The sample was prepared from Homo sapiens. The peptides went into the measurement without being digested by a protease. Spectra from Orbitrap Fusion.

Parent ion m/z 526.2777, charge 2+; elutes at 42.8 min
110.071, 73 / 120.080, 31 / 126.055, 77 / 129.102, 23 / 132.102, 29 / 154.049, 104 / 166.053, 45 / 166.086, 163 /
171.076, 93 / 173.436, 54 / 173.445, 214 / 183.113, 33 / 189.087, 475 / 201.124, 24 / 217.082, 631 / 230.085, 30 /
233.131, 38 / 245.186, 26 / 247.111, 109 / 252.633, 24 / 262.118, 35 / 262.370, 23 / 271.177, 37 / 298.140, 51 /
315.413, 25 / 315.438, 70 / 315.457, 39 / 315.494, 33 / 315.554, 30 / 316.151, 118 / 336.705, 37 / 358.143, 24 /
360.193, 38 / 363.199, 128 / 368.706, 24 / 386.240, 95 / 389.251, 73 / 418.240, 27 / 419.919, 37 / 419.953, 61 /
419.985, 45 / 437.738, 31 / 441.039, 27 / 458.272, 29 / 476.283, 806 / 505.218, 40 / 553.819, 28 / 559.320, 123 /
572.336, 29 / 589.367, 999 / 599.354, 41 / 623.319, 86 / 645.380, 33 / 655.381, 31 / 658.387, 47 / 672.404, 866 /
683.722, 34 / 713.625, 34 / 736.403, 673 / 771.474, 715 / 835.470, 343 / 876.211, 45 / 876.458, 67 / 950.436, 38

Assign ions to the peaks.
132.102 y(1)+, 183.113 internal-LS-H2O, 189.087 a(2)+, 201.124 internal-LS, 217.082 b(2)+, 247.111 internal-VM(ox), 271.177 y(2)-NH3+, 298.140 b(3)-H2O+, 316.151 b(3)+, 336.705 y(6)-CH4SO++, 360.193 y(6)-NH3++, 368.706 y(6)++, 386.240 y(7)-CH4SO++, 389.251 y(3)+, 418.240 y(7)++, 458.272 y(4)-H2O+, 476.283 y(4)+, 572.336 y(5)-NH3+, 589.367 y(5)+, 672.404 y(6)-CH4SO+, 736.403 y(6)+, 771.474 y(7)-CH4SO+, 835.470 y(7)+

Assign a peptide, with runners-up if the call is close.
- SEVM(ox)LSTRI	0.99

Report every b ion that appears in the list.
b2 and b3.

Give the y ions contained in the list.
y1, y3, y4, y5, y6 and y7.

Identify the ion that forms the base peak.
It is y(5)+ at m/z 589.367: the last 5 residues (LSTRI), charge 1+.